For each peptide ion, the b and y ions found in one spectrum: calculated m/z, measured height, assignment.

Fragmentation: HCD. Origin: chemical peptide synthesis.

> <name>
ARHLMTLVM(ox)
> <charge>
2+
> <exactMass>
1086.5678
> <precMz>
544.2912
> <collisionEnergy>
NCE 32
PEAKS
166.053,10000 y1
228.146,400 b2
239.648,200 b4++
265.122,4500 y2
305.168,500 b5++
355.692,2600 b6++
365.204,400 b3
378.206,300 y3
412.234,1899 b7++
461.768,200 b8++
478.288,1200 b4
479.253,100 y4
609.329,1899 b5
710.377,3201 b6
823.461,6499 b7
922.529,3301 b8

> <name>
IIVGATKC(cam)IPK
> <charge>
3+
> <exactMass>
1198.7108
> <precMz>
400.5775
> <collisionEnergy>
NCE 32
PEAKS
147.113,1899 y1
227.175,2300 b2
244.166,10000 y2
323.191,500 y5++
357.250,800 y3
373.715,1899 y6++
409.234,1801 y7++
437.744,9199 y8++
478.784,300 b9++
487.279,5898 y9++
517.280,2400 y4
543.821,700 y10++
645.375,1899 y5
746.423,2700 y6
817.460,1200 y7
843.476,400 b8
874.482,6499 y8
973.550,600 y9

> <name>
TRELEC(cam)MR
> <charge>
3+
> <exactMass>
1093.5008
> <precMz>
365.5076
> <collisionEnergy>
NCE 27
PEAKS
175.119,3999 y1
194.103,500 b3++
233.599,600 y3++
258.156,1300 b2
306.159,3899 y2
315.166,300 b5++
387.199,7100 b3
466.190,10000 y3
497.234,400 y7++
500.283,6201 b4
595.233,2600 y4
629.325,1600 b5
789.356,100 b6

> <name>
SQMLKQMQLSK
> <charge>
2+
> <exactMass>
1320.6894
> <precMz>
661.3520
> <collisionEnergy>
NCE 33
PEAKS
147.113,1600 y1
216.098,10000 b2
234.145,3701 y2
347.138,4099 b3
347.229,1500 y3
431.744,500 y7++
460.222,800 b4
475.287,800 y4
544.783,200 b9++
553.807,1300 y9++
588.317,400 b5
606.328,1600 y5
617.836,300 y10++
716.376,1801 b6
734.387,2400 y6
847.416,700 b7
862.482,4199 y7
975.566,2400 y8
1088.559,500 b9
1106.606,2900 y9
1175.591,200 b10

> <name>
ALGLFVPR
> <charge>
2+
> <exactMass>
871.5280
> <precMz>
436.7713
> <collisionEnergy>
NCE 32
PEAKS
175.119,300 y1
185.128,2100 b2
242.150,2100 b3
272.172,1300 y2
371.240,1100 y3
518.309,4900 y4
631.393,900 y5
688.414,10000 y6
801.498,100 y7

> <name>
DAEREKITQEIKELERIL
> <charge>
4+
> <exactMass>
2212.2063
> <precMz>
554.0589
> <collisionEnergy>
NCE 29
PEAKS
132.102,1801 y1
187.071,1300 b2
245.186,800 y2
322.211,700 y5++
365.180,800 b6++
386.732,400 y6++
401.287,1100 y3
421.722,3401 b7++
450.779,2700 y7++
457.933,1100 y11+++
472.246,1300 b8++
495.628,800 y12+++
507.321,5498 y8++
524.274,3201 b13+++
530.330,4099 y4
536.275,1100 b9++
538.326,700 y13+++
561.969,1500 b14+++
571.843,1200 y9++
600.796,5801 b10++
633.374,700 y15+++
635.872,2500 y10++
657.016,400 b16+++
657.338,4299 b11++
676.388,3701 y16+++
686.396,10000 y11++
700.067,1000 y17+++
721.386,2600 b12++
729.353,3799 b6
742.938,2500 y12++
772.456,4800 y6
785.907,800 b13++
842.437,1000 b7
900.551,1300 y7

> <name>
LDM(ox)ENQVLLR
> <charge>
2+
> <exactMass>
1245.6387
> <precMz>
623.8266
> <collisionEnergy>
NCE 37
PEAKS
175.119,8999 y1
229.118,2800 b2
288.203,5801 y2
376.154,1200 b3
401.287,8999 y3
500.355,6001 y4
505.196,200 b4
619.239,200 b5
628.414,5498 y5
742.457,10000 y6
871.500,9600 y7
1018.535,700 y8
1133.562,800 y9

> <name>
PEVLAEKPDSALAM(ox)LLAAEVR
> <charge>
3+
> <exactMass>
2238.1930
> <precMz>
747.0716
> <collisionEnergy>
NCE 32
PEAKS
175.119,1700 y1
227.103,10000 b2
274.187,4099 y2
326.171,7402 b3
403.230,1000 y3
439.255,2300 b4
459.758,500 y8++
474.267,3301 y4
510.292,1100 b5
545.304,8799 y5
569.293,1300 b11++
625.835,400 b12++
639.335,3000 b6
658.388,9902 y6
661.354,1400 b13++
734.871,1200 b14++
736.893,600 y14++
767.430,1000 b7
771.472,5601 y7
791.413,400 b15++
800.940,900 y15++
865.461,500 y16++
883.474,900 b17++
900.980,600 y17++
918.508,2300 y8
957.522,500 y18++
979.509,500 b9
989.545,2400 y9
1007.056,600 y19++
1071.577,400 y20++
1102.629,700 y10
1137.579,1700 b11
1250.663,800 b12
1321.700,800 b13
1468.735,300 b14
1472.778,1899 y14

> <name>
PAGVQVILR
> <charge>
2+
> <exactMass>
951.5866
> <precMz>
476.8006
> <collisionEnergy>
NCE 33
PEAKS
169.097,3301 b2
175.119,6802 y1
226.119,5098 b3
288.203,1600 y2
325.187,1000 b4
401.287,1300 y3
453.246,700 b5
500.355,2300 y4
628.414,5601 y5
784.504,9702 y7
855.541,10000 y8